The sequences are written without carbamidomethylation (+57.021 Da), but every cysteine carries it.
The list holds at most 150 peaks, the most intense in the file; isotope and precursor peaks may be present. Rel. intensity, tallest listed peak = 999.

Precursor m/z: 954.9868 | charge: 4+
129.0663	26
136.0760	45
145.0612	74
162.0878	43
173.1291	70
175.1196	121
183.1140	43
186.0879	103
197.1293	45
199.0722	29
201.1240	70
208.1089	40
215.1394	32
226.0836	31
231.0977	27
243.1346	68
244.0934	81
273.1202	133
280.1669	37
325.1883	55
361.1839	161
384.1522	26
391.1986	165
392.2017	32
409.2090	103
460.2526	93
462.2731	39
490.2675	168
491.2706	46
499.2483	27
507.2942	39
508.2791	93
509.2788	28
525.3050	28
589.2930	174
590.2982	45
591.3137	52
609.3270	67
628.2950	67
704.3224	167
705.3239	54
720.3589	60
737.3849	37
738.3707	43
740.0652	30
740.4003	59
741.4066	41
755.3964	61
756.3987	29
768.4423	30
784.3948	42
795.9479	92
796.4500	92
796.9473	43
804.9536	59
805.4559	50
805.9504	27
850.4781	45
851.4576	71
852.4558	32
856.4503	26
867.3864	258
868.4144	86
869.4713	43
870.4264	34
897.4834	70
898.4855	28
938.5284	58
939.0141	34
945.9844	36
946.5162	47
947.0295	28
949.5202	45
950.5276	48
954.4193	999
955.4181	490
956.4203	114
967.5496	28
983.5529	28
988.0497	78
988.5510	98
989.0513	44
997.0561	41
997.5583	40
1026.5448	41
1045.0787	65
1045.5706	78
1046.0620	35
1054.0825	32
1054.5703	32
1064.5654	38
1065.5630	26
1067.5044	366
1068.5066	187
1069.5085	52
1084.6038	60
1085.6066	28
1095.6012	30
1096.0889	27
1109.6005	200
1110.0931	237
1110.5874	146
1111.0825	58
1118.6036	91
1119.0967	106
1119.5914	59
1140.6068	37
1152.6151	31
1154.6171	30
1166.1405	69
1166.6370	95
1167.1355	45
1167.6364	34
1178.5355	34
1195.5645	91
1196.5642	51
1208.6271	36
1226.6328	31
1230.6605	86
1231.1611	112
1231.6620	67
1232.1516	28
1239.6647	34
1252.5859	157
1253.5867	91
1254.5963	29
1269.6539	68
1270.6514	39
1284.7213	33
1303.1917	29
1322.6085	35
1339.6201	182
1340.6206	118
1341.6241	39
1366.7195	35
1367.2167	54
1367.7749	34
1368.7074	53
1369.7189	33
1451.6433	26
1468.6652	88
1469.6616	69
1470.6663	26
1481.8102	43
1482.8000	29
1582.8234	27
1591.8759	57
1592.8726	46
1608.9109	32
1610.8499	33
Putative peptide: QPVTVTELVDSGILRPSTVNELESGQISYDEVGER
ID confidence: confident
Other possibilities: nothing close
Modified residues: none; Molecular formula: C163H266N44O61; Calculated mass: 3815.9065 Da; Error: +3.0 ppm; Backbone bonds with an ion: 20 of 34; Protein's organism: Homo sapiens; Measured neutral mass: 3815.918 Da
Peak identities:
* 1067.5044 = y9
* 867.3864 = y7
* 1110.0931 = b21-H2O^2 isotope
* 1109.6005 = b21-H2O^2
* 1068.5066 = y9 isotope
* 1339.6201 = y12
* 589.2930 = y5
* 704.3224 = y6
* 361.1839 = y3
* 1252.5859 = y11
* 1110.5874 = b21-H2O^2 2nd isotope
* 273.1202 = internal SGQ
* 175.1196 = y1
* 1340.6206 = y12 isotope
* 1231.1611 = b23-H2O^2 isotope
* 1119.0967 = b21^2 isotope
* 186.0879 = internal GQ
* 409.2090 = b4-NH3
* 988.5510 = b19-H2O^2 isotope
* 1166.6370 = b22-H2O^2 isotope
* 460.2526 = y4
* 508.2791 = b5-NH3
* 795.9479 = b15-H2O^2
* 796.4500 = b15-H2O^2 isotope
* 1118.6036 = b21^2
* 1195.5645 = y10
* 1253.5867 = y11 isotope
* 1468.6652 = y13
* 1230.6605 = b23-H2O^2
* 244.0934 = internal NE
* 988.0497 = b19-H2O^2
* 145.0612 = internal SG
* 851.4576 = b8-NH3
* 201.1240 = internal VT
* 173.1291 = internal VT-CO
* 1469.6616 = y13 isotope
* 1166.1405 = b22-H2O^2
* 243.1346 = internal EL
* 1231.6620 = b23-H2O^2 2nd isotope
* 628.2950 = internal PSTVNE
* 609.3270 = b6-NH3
* 1045.0787 = b20-H2O^2
* 755.3964 = b7
* 1119.5914 = b21^2 2nd isotope
* 804.9536 = b15^2
* 1111.0825 = b21-H2O^2 3rd isotope
* 1591.8759 = b15-NH3
* 325.1883 = b3
* 705.3239 = y6 isotope
* 1367.2167 = b26-H2O^2 isotope
* 1069.5085 = y9 2nd isotope
* 1196.5642 = y10 isotope
* 805.4559 = b15^2 isotope
* 950.5276 = b9-NH3
* 1592.8726 = b15-NH3 isotope
* 1167.1355 = b22-H2O^2 2nd isotope
* 136.0760 = immonium Y
* 197.1293 = internal PV
* 590.2982 = y5 isotope
* 850.4781 = b8-H2O
* 989.0513 = b19-H2O^2 2nd isotope
* 796.9473 = b15-H2O^2 2nd isotope
* 183.1140 = internal VT-H2O
* 738.3707 = b7-NH3
* 997.0561 = b19^2
* 208.1089 = b2-H2O
* 997.5583 = b19^2 isotope
* 1341.6241 = y12 2nd isotope
* 507.2942 = b5-H2O
* 1064.5654 = b10-H2O
* 737.3849 = b7-H2O
* 1208.6271 = b12-H2O
* 1366.7195 = b26-H2O^2
* 1178.5355 = y10-NH3
* 1239.6647 = b23^2
* 939.0141 = b18-NH3^2
* 1167.6364 = b22-H2O^2 3rd isotope
* 852.4558 = b8-NH3 isotope
* 215.1394 = internal EL-CO
* 1608.9109 = b15
* 1054.0825 = b20^2
* 226.0836 = internal NE-H2O
* 1226.6328 = b12
* 1254.5963 = y11 2nd isotope
* 756.3987 = b7 isotope
* 525.3050 = b5
* 967.5496 = b9
* 509.2788 = b5-NH3 isotope
* 805.9504 = b15^2 2nd isotope
* 231.0977 = internal TE
* 1451.6433 = y13-NH3
* 1470.6663 = y13 2nd isotope
* 1065.5630 = b10-H2O isotope

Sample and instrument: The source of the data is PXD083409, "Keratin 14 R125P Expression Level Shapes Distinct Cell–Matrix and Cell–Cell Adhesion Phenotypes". Organism(s): Homo sapiens. Proteins were proteolysed with trypsin. Spectrometer: Q Exactive HF.